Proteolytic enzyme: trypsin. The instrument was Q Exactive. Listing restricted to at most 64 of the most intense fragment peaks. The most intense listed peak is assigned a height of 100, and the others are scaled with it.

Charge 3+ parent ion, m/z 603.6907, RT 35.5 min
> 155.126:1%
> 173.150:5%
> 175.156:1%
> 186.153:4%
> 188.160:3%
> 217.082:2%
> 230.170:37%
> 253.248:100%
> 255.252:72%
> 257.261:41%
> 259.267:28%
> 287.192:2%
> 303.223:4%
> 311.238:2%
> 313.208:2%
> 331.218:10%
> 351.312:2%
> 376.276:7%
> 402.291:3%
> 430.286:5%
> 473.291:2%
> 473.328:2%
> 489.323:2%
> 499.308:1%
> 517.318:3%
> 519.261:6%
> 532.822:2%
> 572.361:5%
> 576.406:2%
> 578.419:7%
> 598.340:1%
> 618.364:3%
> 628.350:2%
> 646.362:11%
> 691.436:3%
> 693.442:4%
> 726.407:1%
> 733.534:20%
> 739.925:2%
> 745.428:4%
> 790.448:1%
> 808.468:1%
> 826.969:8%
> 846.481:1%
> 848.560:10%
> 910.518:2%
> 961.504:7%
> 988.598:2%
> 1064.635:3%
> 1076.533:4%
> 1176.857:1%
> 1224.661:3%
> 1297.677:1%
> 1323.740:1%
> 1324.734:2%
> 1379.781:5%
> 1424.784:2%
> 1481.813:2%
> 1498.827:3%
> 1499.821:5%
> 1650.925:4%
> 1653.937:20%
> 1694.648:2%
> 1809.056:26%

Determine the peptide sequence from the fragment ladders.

With a charge of 3+, the precursor at m/z 603.6907 amounts to 1808.050 Da as a neutral molecule.

y series, C-terminal residue first, counted from water plus a proton (19.018):
y1 376.276: +357.258 = K(+229.16)
y2 733.534: +357.258 = K(+229.16)
y3 848.560: +115.026 = D
y5 1064.635: +216.075 = a mass that would fit C + L/I, or D + T, or E + S
y ion 1379.781: +315.146 = a gap, not read here
Gap between the last y ion and the whole peptide (MH+): 429.28 = a mass that would fit L/I + S, or T + V, after taking off the terminal +229.16

b ions read from the N-terminal end; the starting point is a proton (1.007):
b1 331.218: +330.211 = T with the terminal +229.16
b2 430.286: +99.068 = V
b3 517.318: +87.032 = S
b4 646.362: +129.044 = E
b5 745.428: +99.066 = V
b6 846.481: +101.053 = T
b7 961.504: +115.023 = D
b8 1076.533: +115.029 = D
The last b ion falls 714.51 short of MH+ minus water, which corresponds to a mass that would fit K(+229.16) + K(+229.16)

Peptide match (tmt)-TVSEVTDDK(tmt)K(tmt); calc. mass 1808.050 Da.

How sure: 0.99
Identified fragments: y1 376.276, y2 733.534, y3 848.560, y5 1064.635, y5++ 532.822, y8 1379.781, y9++ 739.925, b1 331.218, b2 430.286, b3 517.318, b4 646.362, b5 745.428, b6 846.481, b7 961.504, b8 1076.533, y4-H2O++ 473.291, b3-H2O 499.308, b4-H2O 628.350, a1 303.223, a2 402.291, a3 489.323, a4 618.364, prec 1809.056, cleaved tag 230.170